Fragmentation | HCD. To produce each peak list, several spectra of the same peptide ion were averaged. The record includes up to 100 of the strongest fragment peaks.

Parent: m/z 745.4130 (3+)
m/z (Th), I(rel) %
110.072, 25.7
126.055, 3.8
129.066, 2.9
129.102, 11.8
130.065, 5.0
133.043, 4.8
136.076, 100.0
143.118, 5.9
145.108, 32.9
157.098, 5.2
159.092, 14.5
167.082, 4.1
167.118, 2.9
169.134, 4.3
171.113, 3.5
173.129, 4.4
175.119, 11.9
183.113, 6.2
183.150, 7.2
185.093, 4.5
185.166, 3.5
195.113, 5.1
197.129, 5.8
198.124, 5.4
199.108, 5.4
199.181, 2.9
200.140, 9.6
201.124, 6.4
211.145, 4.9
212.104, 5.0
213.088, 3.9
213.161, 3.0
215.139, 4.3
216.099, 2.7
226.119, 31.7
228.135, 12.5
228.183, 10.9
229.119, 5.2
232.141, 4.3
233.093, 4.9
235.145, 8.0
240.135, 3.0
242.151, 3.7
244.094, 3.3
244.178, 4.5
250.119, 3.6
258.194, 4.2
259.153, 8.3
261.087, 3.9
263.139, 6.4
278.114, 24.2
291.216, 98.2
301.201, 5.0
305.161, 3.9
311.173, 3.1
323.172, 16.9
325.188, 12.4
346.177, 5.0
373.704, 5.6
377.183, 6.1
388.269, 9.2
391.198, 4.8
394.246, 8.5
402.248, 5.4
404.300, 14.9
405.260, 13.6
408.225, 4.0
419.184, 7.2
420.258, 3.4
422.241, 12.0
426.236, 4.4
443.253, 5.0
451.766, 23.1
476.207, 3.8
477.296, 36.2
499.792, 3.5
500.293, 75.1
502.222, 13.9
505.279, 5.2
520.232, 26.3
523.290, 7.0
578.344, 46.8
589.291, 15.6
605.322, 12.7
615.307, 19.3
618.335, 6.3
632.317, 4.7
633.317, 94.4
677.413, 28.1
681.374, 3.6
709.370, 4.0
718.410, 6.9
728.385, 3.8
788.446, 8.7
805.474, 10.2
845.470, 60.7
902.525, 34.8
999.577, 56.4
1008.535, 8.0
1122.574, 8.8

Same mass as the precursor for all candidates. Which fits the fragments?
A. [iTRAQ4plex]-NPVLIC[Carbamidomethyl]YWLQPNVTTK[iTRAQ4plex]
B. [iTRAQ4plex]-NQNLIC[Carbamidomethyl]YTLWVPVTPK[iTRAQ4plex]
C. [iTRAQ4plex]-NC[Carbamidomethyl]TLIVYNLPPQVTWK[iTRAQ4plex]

Answer: C

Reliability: 99%
Interpreted peaks:
291.216  y1+ +K[iTRAQ4plex]
477.296  y2+ +W
578.344  y3+ +T
677.413  y4+ +V
805.474  y5+ +Q
902.525  y6+ +P
451.766  y6++
999.577  y7+ +P
500.293  y7++
259.153  b1+ +[iTRAQ4plex]-N
419.184  b2+ +C[Carbamidomethyl]
520.232  b3+ +T
633.317  b4+ +L
845.470  b6+ +IV
1008.535  b7+ +Y
1122.574  b8+ +N
788.446  y5-NH3+
443.253  y6-NH3++
502.222  b3-H2O+
615.307  b4-H2O+
728.385  b5-H2O+
605.322  a4+
167.118  internal PP-CO
173.129  internal VT-CO
183.113  internal VT-H2O
183.150  internal LP-CO
185.166  internal IV-CO
195.113  internal PP
197.129  internal TL-H2O
198.124  internal PQ-CO
200.140  internal NL-CO
201.124  internal VT
211.145  internal LP
213.161  internal IV
215.139  internal TL
226.119  internal PQ
228.135  internal NL
235.145  internal VY-CO
250.119  internal YN-CO
263.139  internal VY
278.114  internal YN
323.172  internal PPQ
325.188  internal NLP
377.183  internal VYN
391.198  internal YNL
422.241  internal NLPP
426.236  internal PQVT
523.290  internal PPQVT
709.370  internal PPQVTW
133.043  imm. C(cam)
136.076  imm. Y
159.092  imm. W
145.108  tag ion